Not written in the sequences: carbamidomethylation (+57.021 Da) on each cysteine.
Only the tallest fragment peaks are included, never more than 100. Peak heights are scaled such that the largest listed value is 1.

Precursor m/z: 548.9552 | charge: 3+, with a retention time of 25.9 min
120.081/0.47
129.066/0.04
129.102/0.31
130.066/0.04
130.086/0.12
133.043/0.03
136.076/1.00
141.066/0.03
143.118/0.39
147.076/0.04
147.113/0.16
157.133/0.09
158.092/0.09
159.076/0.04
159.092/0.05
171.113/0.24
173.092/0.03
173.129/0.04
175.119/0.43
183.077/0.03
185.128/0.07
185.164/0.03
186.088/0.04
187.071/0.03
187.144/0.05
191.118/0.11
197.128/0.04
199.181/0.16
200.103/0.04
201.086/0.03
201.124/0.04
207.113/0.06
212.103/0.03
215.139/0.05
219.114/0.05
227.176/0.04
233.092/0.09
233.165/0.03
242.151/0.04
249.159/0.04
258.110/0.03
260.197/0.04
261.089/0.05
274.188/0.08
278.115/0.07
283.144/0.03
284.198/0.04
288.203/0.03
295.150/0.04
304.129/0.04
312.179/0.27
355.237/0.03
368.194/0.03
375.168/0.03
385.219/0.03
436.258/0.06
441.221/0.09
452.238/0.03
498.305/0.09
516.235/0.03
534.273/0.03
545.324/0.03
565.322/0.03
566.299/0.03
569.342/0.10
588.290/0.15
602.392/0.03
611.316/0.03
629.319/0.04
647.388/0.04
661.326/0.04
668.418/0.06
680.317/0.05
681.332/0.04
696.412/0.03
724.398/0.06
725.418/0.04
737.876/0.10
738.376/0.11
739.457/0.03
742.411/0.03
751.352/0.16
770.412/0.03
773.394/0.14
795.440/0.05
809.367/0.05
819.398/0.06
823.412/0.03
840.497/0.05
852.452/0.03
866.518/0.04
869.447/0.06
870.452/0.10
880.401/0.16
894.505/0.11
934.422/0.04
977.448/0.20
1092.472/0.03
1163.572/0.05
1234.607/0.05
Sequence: VAILRDPEYFEHR
Confidence in the match: confident
Monoisotopic mass: 1643.8420 Da | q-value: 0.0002 | Protein match: 3'-phosphoadenosine 5'-phosphosulfate synthase 2 (PAPSS2, A0A8V0ZJE4) | Order not shown by the fragments: L4-R5
Assigned peaks:
136.076 → immonium Y
120.081 → immonium F
175.119 → y1
143.118 → a2
312.179 → y2
171.113 → b2
977.448 → y7
199.181 → int IL-CO
751.352 → y5
880.401 → y6
588.290 → y4
773.394 → y12++
738.376 → y11++ M+1
894.505 → b8
737.876 → y11++
157.133 → int AI-CO
498.305 → int ILRD
158.092 → y1-NH3
441.221 → y3
185.128 → int AI
284.198 → b3
681.332 → y10++
227.176 → int IL
295.150 → y2-NH3
1092.472 → y8
385.219 → int LRD

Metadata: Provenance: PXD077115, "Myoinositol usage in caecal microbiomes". This one is from Gallus gallus. The study asks how gut bacteria of laying hens use myo-inositol, using anaerobic enrichment cultures from ileal and caecal digesta of three hens grown in minimal medium without myo-inositol, with unlabelled myo-inositol or with 13C-labelled myo-inositol. Cultures were sampled over a 36 h time course for metaproteomics with protein stable-isotope probing and 13C-NMR metabolomics. Experimental condition: material: enrichment culture cell pellet from caecal digesta; treatment: 13C-labelled myo-inositol, 1 mM; dose: 1 mM; time: 8 hour incubation; medium: anaerobic minimal medium, 39 °C. Protein digestion was performed with trypsin. Measured on Q Exactive HF (HCD).